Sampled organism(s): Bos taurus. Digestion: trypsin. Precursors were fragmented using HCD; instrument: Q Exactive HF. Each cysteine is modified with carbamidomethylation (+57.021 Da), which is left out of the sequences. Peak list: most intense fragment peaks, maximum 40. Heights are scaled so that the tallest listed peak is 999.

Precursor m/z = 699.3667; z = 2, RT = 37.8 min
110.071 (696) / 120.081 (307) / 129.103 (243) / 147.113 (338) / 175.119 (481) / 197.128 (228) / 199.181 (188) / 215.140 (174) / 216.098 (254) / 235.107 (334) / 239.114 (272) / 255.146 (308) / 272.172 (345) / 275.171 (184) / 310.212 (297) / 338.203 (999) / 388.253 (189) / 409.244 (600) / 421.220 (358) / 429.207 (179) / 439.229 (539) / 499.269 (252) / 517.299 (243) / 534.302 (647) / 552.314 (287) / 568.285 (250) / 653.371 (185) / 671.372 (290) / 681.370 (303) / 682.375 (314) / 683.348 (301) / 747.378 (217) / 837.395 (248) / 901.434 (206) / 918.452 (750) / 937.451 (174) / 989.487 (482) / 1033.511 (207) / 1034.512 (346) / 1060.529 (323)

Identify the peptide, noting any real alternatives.
[-17.0265]-QLIAAGNTEELQK
Est. probability: 99%

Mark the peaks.
338.203 -> b3, 918.452 -> y8, 409.244 -> b4, 989.487 -> y9, 147.113 -> y1, 1060.529 -> y10, 310.212 -> a3, 517.299 -> y4, 129.103 -> y1-H2O, 197.128 -> a2, 747.378 -> y6, 901.434 -> y8-NH3, 388.253 -> y3, 275.171 -> y2